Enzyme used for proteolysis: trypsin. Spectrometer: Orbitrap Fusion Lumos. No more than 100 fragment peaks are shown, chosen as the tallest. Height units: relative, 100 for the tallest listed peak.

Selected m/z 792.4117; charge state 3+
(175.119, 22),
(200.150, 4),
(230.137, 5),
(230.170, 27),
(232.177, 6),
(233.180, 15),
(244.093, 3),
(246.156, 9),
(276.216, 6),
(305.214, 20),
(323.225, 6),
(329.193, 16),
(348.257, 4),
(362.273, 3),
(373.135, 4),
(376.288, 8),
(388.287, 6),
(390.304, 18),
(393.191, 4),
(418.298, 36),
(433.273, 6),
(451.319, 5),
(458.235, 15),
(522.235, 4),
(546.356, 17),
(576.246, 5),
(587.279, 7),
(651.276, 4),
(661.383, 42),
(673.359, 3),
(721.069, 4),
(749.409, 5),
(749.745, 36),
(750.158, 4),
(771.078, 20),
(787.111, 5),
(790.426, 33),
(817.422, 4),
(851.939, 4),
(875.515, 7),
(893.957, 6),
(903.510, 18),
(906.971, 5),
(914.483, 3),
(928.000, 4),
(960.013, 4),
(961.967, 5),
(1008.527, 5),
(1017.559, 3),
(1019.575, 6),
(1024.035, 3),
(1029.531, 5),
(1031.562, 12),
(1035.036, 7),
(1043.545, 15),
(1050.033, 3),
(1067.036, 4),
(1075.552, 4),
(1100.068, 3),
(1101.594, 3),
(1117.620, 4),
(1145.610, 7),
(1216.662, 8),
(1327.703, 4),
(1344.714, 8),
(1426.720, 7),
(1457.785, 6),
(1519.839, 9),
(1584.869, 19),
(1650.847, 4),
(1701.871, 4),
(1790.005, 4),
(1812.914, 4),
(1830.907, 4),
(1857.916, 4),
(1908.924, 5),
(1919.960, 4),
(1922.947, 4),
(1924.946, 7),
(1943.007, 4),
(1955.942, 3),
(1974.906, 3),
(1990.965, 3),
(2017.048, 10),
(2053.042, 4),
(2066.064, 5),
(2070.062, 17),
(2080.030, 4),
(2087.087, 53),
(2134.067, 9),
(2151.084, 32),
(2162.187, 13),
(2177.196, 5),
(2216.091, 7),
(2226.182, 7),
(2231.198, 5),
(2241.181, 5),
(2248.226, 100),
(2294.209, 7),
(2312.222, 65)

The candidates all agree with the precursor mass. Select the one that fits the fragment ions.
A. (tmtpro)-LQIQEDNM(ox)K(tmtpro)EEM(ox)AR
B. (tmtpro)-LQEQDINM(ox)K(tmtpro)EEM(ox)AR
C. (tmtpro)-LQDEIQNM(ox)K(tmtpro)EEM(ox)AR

C, that is, (tmtpro)-LQDEIQNM(ox)K(tmtpro)EEM(ox)AR.

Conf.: very strong, 99%
Interpreted peaks:
ion	m/z
y1	175.119
y2	246.156
whole tag	305.214
y3-64	329.193
int QDE	373.135
a1	390.304
y3	393.191
b1	418.298
y4-64	458.235
y4	522.235
b2	546.356
y5-64	587.279
y5	651.276
b3	661.383
precursor-64^3+	771.078
b4	790.426
a5	875.515
b5	903.510
y6-64	1019.575
b6	1031.562
a7	1117.620
b7	1145.610
y11-64	1650.847
b12-64	2066.064